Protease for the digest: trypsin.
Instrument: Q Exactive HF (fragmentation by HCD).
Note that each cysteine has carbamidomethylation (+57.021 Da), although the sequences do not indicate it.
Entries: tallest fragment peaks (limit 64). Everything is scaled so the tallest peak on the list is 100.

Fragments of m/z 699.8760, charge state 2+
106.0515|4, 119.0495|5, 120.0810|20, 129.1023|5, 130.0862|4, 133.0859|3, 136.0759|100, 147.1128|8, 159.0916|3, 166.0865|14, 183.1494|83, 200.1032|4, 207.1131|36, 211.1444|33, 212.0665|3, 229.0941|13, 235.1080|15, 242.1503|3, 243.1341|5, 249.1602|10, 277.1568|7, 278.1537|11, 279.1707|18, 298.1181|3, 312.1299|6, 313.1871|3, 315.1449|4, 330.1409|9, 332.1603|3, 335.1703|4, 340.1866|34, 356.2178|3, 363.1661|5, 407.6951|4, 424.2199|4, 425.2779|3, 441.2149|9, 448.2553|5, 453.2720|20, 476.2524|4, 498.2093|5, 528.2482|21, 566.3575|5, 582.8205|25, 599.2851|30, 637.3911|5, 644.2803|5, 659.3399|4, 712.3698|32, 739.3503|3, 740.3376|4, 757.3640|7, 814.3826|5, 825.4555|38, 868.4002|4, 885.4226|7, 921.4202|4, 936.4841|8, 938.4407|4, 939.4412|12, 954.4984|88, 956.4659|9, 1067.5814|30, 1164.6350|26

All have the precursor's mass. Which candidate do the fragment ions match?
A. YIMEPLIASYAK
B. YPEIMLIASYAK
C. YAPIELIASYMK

C, i.e. YAPIELIASYMK.

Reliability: strong
Fragment ions: {"129.1023": "y1-H2O", "130.0862": "y1-NH3", "136.0759": "immonium Y", "147.1128": "y1", "183.1494": "PI-CO internal", "207.1131": "a2", "211.1444": "PI internal", "235.1080": "b2", "243.1341": "IE internal", "278.1537": "y2", "332.1603": "b3", "340.1866": "PIE internal", "356.2178": "IEL internal", "441.2149": "y3", "453.2720": "PIEL internal", "528.2482": "y4", "566.3575": "PIELI internal", "582.8205": "y10 2+", "599.2851": "y5", "637.3911": "PIELIA internal", "712.3698": "y6", "825.4555": "y7", "936.4841": "y8-H2O", "954.4984": "y8", "1067.5814": "y9", "1164.6350": "y10"}